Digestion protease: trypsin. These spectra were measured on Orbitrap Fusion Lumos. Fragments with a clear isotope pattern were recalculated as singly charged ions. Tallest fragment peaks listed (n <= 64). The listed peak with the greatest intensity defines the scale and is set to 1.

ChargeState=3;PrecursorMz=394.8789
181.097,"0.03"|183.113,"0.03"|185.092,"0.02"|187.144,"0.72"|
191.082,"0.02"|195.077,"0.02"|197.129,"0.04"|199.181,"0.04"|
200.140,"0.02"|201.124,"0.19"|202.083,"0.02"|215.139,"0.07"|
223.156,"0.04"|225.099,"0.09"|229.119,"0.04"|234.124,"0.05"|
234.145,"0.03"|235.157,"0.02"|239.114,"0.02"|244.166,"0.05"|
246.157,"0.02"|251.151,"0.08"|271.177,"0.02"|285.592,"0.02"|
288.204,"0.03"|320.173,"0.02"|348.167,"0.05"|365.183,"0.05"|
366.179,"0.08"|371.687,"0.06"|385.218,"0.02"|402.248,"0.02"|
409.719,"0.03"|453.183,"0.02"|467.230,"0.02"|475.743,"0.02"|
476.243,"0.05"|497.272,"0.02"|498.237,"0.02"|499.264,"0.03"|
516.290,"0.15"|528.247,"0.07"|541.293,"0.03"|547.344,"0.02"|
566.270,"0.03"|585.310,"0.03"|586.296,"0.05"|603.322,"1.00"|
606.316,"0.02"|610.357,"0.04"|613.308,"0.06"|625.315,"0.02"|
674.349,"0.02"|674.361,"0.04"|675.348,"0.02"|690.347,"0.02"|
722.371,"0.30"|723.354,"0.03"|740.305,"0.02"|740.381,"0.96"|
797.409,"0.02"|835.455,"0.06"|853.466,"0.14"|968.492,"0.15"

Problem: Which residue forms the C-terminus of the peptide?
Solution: Residue: arginine (R).

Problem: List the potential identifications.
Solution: TLDLHSNNIR, firm

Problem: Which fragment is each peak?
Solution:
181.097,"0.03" [unassigned]|183.113,"0.03" [unassigned]|185.092,"0.02" [unassigned]|187.144,"0.72" [a2]|
191.082,"0.02" [unassigned]|195.077,"0.02" [unassigned]|197.129,"0.04" [b2-H2O]|199.181,"0.04" [unassigned]|
200.140,"0.02" [unassigned]|201.124,"0.19" [int. LD-CO]|202.083,"0.02" [int. SN]|215.139,"0.07" [b2]|
223.156,"0.04" [int. LH-CO]|225.099,"0.09" [int. HS]|229.119,"0.04" [int. LD]|234.124,"0.05" [unassigned]|
234.145,"0.03" [unassigned]|235.157,"0.02" [unassigned]|239.114,"0.02" [unassigned]|244.166,"0.05" [unassigned]|
246.157,"0.02" [unassigned]|251.151,"0.08" [int. LH]|271.177,"0.02" [y2-NH3]|285.592,"0.02" [unassigned]|
288.204,"0.03" [y2]|320.173,"0.02" [unassigned]|348.167,"0.05" [unassigned]|365.183,"0.05" [unassigned]|
366.179,"0.08" [int. DLH]|371.687,"0.06" [unassigned]|385.218,"0.02" [y3-NH3]|402.248,"0.02" [y3]|
409.719,"0.03" [unassigned]|453.183,"0.02" [int. HSNN]|467.230,"0.02" [unassigned]|475.743,"0.02" [y8-H2O^2]|
476.243,"0.05" [unassigned]|497.272,"0.02" [unassigned]|498.237,"0.02" [unassigned]|499.264,"0.03" [y4-NH3]|
516.290,"0.15" [y4]|528.247,"0.07" [unassigned]|541.293,"0.03" [y9^2]|547.344,"0.02" [unassigned]|
566.270,"0.03" [unassigned]|585.310,"0.03" [y5-H2O]|586.296,"0.05" [y5-NH3]|603.322,"1.00" [y5]|
606.316,"0.02" [unassigned]|610.357,"0.04" [unassigned]|613.308,"0.06" [unassigned]|625.315,"0.02" [unassigned]|
674.349,"0.02" [unassigned]|674.361,"0.04" [unassigned]|675.348,"0.02" [unassigned]|690.347,"0.02" [unassigned]|
722.371,"0.30" [y6-H2O]|723.354,"0.03" [y6-NH3]|740.305,"0.02" [unassigned]|740.381,"0.96" [y6]|
797.409,"0.02" [unassigned]|835.455,"0.06" [y7-H2O]|853.466,"0.14" [y7]|968.492,"0.15" [y8]

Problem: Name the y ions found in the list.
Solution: y2, y3, y4, y5, y6, y7, y8 and y9.

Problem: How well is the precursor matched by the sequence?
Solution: The calculated m/z equals 394.8790; accordingly, the error equals -0.3 ppm.

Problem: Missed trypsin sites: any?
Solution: There are none.

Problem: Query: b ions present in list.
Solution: b2.